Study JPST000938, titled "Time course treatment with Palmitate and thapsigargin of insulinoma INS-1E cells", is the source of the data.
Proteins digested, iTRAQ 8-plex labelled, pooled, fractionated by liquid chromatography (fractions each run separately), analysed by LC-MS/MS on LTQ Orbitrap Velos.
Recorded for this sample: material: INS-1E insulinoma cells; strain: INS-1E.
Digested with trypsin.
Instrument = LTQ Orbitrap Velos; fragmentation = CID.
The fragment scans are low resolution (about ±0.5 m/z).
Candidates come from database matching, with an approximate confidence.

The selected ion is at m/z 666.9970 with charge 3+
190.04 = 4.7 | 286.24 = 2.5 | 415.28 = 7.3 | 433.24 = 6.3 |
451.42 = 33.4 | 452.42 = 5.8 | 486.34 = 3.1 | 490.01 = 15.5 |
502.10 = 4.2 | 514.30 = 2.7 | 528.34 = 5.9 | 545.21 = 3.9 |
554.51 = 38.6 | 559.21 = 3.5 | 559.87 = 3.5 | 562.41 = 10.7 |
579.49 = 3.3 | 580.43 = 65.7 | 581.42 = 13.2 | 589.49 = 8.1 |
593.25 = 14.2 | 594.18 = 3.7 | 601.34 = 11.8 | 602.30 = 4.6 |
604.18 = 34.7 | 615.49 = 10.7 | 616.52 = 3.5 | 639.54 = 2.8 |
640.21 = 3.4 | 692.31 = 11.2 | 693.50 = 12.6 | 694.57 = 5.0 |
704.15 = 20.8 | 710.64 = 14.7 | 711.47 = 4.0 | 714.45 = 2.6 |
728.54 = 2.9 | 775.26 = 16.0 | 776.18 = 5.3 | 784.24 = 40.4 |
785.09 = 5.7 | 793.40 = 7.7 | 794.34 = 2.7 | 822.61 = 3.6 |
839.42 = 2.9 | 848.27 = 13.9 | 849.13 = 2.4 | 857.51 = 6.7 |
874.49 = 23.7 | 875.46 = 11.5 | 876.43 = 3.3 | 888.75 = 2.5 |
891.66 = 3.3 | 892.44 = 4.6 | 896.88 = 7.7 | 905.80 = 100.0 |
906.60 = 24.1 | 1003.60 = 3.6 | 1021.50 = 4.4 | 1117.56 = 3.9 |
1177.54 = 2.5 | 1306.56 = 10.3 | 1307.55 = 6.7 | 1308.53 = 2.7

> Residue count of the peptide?
Its length is 13 residues.

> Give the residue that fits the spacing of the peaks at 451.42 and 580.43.
Delta = 129.01; match: glutamate (E) (residue mass 129.04).

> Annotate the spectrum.
y(1) +K(+304.21)	451.42
y(2) +E	580.43
y(3) +L	693.50
y(4) +E	822.61
y(5)++ +R	490.01
y(6)++ +E	554.51
y(9)++ +VTV	704.15
y(10)++ +C(+57.02)	784.24
y(11)++ +Q	848.27
y(12)++ +D	905.80
b(1) +(+42.01)-M(+15.99)	190.04
b(3) +DQ	433.24
b(4) +C(+57.02)	593.25
b(5) +V	692.31
b(6) +T	793.40
b(7) +V	892.44
b(8) +E	1021.50
b(9) +R	1177.54
b(9)++	589.49
b(10) +E	1306.56
b(11)++ +L	710.64
y(2)-H2O	562.41
b(3)-H2O	415.28
b(7)-H2O	874.49
y(7)++ or y(12)+++	604.18
y(1) iso1	452.42
y(2) iso1	581.42
b(4) iso1	594.18
y(3) iso1	694.57
b(6) iso1	794.34
b(7)-H2O iso1	875.46
b(10) iso1	1307.55

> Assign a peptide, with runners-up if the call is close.
* (+42.01)-M(+15.99)DQC(+57.02)VTVERELEK(+304.21) (0.99)

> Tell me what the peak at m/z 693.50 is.
mz=693.50; ion=y(3); description=the last 3 residues (LEK), charge 1+